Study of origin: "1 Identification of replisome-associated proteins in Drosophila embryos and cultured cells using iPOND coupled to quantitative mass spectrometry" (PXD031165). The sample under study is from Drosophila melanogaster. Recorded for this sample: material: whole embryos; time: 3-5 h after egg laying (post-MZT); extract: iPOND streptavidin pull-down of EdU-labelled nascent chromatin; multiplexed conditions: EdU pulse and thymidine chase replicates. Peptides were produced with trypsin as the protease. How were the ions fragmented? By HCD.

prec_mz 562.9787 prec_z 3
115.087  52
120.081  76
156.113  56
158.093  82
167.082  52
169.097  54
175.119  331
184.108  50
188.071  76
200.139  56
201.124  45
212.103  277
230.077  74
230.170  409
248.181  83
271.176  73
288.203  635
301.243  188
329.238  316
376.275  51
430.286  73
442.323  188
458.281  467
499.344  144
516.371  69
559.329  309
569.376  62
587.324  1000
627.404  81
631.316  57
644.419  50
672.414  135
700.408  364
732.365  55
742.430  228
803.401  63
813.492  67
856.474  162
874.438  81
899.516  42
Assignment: [TMT6plex]-VEEIIAATNNDIR
Confidence: 0.99
Theoretical neutral mass: 1685.9151 Da
Bonds covered: 10 of 12
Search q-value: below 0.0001
From protein: Replication factor C subunit 1 (Gnf1, P35600)
Residues: 635-647
Species: Drosophila melanogaster
Stretches of unproven order: N9-D11
Ions assigned:
115.087  52 = n/a
120.081  76 = n/a
156.113  56 = n/a
158.093  82 = y_1-NH3
167.082  52 = n/a
169.097  54 = n/a
175.119  331 = y_1
184.108  50 = n/a
188.071  76 = n/a
200.139  56 = n/a
201.124  45 = n/a
212.103  277 = n/a
230.077  74 = internal ND
230.170  409 = intact tag
248.181  83 = n/a
271.176  73 = y_2-NH3
288.203  635 = y_2
301.243  188 = a_1
329.238  316 = b_1
376.275  51 = n/a
430.286  73 = a_2
442.323  188 = n/a
458.281  467 = b_2
499.344  144 = n/a
516.371  69 = n/a
559.329  309 = a_3
569.376  62 = n/a
587.324  1000 = b_3
627.404  81 = n/a
631.316  57 = y_5
644.419  50 = n/a
672.414  135 = a_4
700.408  364 = b_4
732.365  55 = y_6
742.430  228 = n/a
803.401  63 = y_7
813.492  67 = b_5
856.474  162 = n/a
874.438  81 = y_8
899.516  42 = n/a